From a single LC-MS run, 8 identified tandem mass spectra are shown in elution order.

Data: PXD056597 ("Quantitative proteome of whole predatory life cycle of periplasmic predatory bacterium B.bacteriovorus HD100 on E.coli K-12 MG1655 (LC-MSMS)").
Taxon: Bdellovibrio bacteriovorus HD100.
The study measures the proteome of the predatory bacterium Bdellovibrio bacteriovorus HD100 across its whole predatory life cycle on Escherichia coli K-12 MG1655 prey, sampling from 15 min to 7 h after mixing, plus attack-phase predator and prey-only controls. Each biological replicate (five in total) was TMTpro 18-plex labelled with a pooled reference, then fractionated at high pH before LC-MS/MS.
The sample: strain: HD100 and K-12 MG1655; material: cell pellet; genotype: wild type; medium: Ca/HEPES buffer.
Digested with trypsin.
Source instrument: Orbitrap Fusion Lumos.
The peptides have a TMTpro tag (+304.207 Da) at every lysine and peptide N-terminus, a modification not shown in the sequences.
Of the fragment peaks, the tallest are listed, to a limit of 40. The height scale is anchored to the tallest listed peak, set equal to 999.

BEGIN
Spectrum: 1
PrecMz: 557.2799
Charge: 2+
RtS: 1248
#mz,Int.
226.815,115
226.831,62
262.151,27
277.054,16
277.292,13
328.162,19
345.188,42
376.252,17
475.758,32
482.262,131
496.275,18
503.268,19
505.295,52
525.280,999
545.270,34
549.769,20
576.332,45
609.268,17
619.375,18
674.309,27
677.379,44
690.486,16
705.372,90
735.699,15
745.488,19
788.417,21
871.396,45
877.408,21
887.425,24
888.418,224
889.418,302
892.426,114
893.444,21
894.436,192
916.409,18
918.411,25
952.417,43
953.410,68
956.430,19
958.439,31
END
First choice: AEAEM(+15.99)SR
P(correct): 0.90
Precursor mass error: -0.4 ppm; Protein match: Uncharacterized protein (Bd2697, Q6MJS2); Precursor neutral mass: 1112.545 Da
Assignments:
262.151 → y2
345.188 → y3-CH4SO
376.252 → b1
505.295 → b2
525.280 → parent-CH4SO++
545.270 → y5-CH4SO
576.332 → b3
609.268 → y5
674.309 → y6-CH4SO
677.379 → a4
705.372 → b4
788.417 → b5-CH4SO

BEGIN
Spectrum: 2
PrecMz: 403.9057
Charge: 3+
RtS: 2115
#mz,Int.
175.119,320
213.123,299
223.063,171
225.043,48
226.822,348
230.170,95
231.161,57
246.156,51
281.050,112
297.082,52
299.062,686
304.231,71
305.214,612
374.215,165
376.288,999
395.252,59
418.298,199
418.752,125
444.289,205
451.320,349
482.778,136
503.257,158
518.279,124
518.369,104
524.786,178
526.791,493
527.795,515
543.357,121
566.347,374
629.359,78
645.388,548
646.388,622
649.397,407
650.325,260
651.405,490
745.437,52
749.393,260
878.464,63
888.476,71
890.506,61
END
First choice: RVFEQAR
P(correct): 0.99
Precursor mass error: +0.2 ppm; Protein match: Uncharacterized protein (Bd0414, Q6MQP6); Precursor neutral mass: 1208.695 Da
Assignments:
175.119 → y1
231.161 → b1++
246.156 → y2
305.214 → tag ion
374.215 → y3
418.752 → b4++
482.778 → b5++
503.257 → y4
543.357 → b2-NH3
650.325 → y5
749.393 → y6

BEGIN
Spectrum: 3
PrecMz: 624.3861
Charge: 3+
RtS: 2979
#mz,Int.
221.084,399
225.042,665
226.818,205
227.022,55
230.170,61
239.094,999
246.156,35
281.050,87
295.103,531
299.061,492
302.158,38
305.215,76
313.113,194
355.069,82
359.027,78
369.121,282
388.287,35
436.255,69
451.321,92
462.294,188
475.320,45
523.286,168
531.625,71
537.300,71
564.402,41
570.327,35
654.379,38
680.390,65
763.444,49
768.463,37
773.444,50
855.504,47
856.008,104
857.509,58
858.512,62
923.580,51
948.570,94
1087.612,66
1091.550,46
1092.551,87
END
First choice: AKDPSAELK
P(correct): 0.90
Precursor mass error: +1.0 ppm; Protein match: Putative aminopeptidase (Bd0755, Q6MPT6); Precursor neutral mass: 1870.136 Da
Assignments:
305.215 → tag ion
451.321 → y1
462.294 → b3++
564.402 → y2
654.379 → b7++
923.580 → b3
948.570 → y6

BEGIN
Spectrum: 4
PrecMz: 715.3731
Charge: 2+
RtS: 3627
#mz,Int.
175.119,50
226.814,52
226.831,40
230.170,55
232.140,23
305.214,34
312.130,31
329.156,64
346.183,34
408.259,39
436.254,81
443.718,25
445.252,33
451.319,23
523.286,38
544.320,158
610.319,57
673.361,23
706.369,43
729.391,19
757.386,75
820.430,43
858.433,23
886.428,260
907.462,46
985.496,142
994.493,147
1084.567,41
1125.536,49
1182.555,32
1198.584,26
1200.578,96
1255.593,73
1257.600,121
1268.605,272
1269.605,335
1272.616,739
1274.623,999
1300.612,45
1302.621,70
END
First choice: MSSFEVVNGR
P(correct): 0.99
Precursor mass error: -2.8 ppm; Protein match: Uncharacterized protein (Bd3702, Q6MH56); Precursor neutral mass: 1428.732 Da
Assignments:
175.119 → y1
232.140 → y2
305.214 → tag ion
329.156 → y3-NH3
346.183 → y3
408.259 → a1
436.254 → b1
445.252 → y4
523.286 → b2
544.320 → y5
610.319 → b3
673.361 → y6
706.369 → parent-H2O++
729.391 → a4
757.386 → b4
820.430 → y7
858.433 → a5
886.428 → b5
907.462 → y8
985.496 → b6
994.493 → y9
1084.567 → b7

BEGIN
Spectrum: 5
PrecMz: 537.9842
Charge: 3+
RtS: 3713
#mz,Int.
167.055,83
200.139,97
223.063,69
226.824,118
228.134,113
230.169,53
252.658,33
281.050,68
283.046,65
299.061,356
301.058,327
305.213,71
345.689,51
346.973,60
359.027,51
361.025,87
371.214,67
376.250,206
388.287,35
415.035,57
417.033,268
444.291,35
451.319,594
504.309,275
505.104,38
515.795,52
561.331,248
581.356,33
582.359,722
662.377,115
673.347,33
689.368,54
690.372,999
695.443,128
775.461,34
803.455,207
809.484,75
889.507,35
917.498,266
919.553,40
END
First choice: AQGEINIMK
P(correct): 0.99
Precursor mass error: -0.2 ppm; Protein match: Soluble lytic murein transglycosylase (Bd2711, Q6MJQ8); Precursor neutral mass: 1610.931 Da
Assignments:
200.139 → int IN-CO
228.134 → int IN
305.213 → tag ion
376.250 → b1
451.319 → y1
504.309 → b2
561.331 → b3
582.359 → y2
662.377 → a4
673.347 → b4-NH3
690.372 → b4
695.443 → y3
775.461 → a5
803.455 → b5
809.484 → y4
889.507 → a6
917.498 → b6

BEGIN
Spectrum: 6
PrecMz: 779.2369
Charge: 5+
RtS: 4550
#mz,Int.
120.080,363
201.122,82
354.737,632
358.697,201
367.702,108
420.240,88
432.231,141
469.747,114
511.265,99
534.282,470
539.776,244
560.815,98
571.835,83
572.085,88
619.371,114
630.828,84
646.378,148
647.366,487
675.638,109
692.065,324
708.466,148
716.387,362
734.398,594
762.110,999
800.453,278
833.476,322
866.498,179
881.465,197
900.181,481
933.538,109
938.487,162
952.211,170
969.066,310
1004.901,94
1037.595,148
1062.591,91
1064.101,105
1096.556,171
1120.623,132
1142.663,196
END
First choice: DNISFGTGVTVVDPLHGDIVKPAQDTRK
P(correct): 0.90
Precursor mass error: -5.0 ppm; Protein match: Uncharacterized protein (B9G79_04265, A0A1Z3N5Z1); Precursor neutral mass: 3891.148 Da
Assignments:
120.080 → F immonium
201.122 → int IS
354.737 → y3++
420.240 → b1
534.282 → b2
619.371 → a3
647.366 → b3
708.466 → y3
716.387 → b4-H2O
734.398 → b4
881.465 → b5
933.538 → y5-H2O
938.487 → b6
1096.556 → b8

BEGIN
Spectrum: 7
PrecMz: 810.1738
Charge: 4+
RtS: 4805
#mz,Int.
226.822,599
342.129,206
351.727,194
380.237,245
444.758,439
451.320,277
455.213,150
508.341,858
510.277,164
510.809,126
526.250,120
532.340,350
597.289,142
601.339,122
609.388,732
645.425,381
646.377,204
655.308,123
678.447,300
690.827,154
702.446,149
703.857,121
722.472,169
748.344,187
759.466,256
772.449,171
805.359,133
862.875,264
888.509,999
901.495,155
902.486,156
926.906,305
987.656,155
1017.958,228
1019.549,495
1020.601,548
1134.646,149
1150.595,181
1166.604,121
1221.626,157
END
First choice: AGVLGGEMMAQGTPDELAANPNSLTGK
P(correct): 0.99
Precursor mass error: -0.2 ppm; Protein match: UvrABC system protein A (B9G79_07030, A0A1Z3N784); Precursor neutral mass: 3236.666 Da
Assignments:
342.129 → int PDE
451.320 → y1
455.213 → int PDEL
508.341 → y2
510.809 → y7++
526.250 → int PDELA
532.340 → b3
597.289 → int PDELAA
609.388 → y3
645.425 → b4
702.446 → b5
722.472 → y4
759.466 → b6
888.509 → b7
1019.549 → b8
1020.601 → y7
1134.646 → y8
1150.595 → b9
1221.626 → b10

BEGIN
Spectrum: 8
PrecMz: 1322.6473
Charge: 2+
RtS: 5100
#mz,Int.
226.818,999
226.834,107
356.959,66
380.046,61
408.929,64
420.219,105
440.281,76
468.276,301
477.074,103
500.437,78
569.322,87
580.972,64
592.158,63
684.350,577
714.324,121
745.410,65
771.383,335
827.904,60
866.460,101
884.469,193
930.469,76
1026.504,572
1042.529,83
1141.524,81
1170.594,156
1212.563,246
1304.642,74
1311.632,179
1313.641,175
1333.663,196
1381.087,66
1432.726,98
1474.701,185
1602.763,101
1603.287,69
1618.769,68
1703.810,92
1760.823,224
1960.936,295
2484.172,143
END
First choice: YTDSIGTQYVADQLAMYASSR
P(correct): 0.99
Precursor mass error: -0.4 ppm; Protein match: enoyl-CoA hydratase (Bd1836, Q6MM12); Precursor neutral mass: 2643.280 Da
Assignments:
420.219 → y4
440.281 → a1
468.276 → b1
569.322 → b2
684.350 → b3
714.324 → y6
771.383 → b4
866.460 → b5-H2O
884.469 → b5
1026.504 → y9
1042.529 → b7
1141.524 → y10
1170.594 → b8
1212.563 → y11
1311.632 → y12
1313.641 → parent-H2O++
1333.663 → b9
1432.726 → b10
1474.701 → y13
1602.763 → y14
1618.769 → b12
1703.810 → y15
1760.823 → y16
1960.936 → y18